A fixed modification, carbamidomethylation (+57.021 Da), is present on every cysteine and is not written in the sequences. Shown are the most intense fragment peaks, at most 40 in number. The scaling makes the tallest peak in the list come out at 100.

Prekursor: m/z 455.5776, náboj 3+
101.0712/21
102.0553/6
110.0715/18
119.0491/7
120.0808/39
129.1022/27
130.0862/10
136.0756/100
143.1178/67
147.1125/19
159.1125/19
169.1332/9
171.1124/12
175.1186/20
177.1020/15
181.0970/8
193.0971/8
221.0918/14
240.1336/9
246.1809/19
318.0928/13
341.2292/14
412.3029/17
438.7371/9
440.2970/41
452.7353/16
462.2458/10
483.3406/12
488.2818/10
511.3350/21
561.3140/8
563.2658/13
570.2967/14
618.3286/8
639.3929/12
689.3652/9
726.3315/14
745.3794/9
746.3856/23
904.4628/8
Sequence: RIAVAQYSDDVK
Conf.: firm, 99%
Bonds covered: 7 of 11
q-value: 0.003
Protein match: Collagen alpha-3(VI) chain (COL6A3, P12111)
Protein's organism: Homo sapiens
Termini: one end was not made by the enzyme
Residues whose order the peaks leave open: R1-A3, S8-D10
Peak labels: 136.0756 (immonium Y), 440.2970 (b(4)), 129.1022 (y(1)-H2O), 511.3350 (b(5)), 101.0712 (immonium Q), 246.1809 (y(2)), 147.1125 (y(1)), 412.3029 (a(4)), 341.2292 (b(3)), 726.3315 (y(6)), 563.2658 (y(5)), 318.0928 (int. SDD), 639.3929 (b(6)), 483.3406 (a(5)), 130.0862 (y(1)-NH3)

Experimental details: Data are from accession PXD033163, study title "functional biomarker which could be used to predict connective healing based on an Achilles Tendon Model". The biological source of the sample is Homo sapiens. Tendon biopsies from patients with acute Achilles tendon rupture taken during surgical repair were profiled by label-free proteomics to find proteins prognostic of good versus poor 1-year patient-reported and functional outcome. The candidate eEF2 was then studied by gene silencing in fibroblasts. Sample details: material: Achilles tendon biopsy; clinical group: acute Achilles tendon rupture; method: C18 nanoLC, Q Exactive HF, data-dependent HCD. Digest: trypsin. Frag. method: HCD.